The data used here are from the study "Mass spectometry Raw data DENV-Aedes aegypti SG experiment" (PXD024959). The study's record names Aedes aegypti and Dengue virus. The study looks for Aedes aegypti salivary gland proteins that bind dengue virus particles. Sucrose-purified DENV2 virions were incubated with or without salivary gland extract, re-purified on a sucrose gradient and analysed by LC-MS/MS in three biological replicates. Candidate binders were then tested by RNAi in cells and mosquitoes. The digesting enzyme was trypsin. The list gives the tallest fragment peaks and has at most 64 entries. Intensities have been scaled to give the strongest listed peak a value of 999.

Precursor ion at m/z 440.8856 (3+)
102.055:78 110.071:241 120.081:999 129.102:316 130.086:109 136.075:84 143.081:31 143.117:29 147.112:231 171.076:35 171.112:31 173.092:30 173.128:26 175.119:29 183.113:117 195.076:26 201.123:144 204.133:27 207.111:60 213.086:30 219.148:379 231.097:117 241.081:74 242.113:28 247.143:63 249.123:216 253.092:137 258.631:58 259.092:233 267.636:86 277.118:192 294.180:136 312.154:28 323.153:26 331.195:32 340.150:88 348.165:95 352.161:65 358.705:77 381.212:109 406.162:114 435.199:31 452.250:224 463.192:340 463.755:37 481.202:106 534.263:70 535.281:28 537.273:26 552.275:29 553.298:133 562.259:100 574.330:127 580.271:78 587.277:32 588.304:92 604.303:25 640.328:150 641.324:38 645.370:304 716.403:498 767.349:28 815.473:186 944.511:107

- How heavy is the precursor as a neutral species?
  The value is 1319.635 Da, the product of (m/z − 1.00728) and 3.

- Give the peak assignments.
    102.055 a(1)
  110.071 Imm-H
  120.081 Imm-F
  129.102 y(1)-18
  130.086 y(1)-17
  147.112 y(1)
  173.092 int. TA
  201.123 a(2)
  253.092 int. HD
  294.180 y(2)
  312.154 y(6)-17^2
  348.165 b(3)-18
  352.161 int. VHD
  381.212 y(3)
  435.199 b(8)^2
  452.250 y(4)
  463.192 b(4)-18
  481.202 b(4)
  535.281 y(5)-18
  552.275 a(5)
  553.298 y(5)
  562.259 b(5)-18
  580.271 b(5)
  640.328 y(6)

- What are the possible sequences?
    EVHDVTSTASFK, probability 99%

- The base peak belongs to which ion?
  Peak at m/z 120.081, assigned Imm-F: the immonium ion of phenylalanine.

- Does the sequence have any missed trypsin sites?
  No.

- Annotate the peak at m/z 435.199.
  Assignment for m/z 435.199: b(8)^2, i.e. the first 8 residues (EVHDVTST), charge 2+.

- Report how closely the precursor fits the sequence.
  Calculated m/z: 440.8859; error: -0.6 ppm.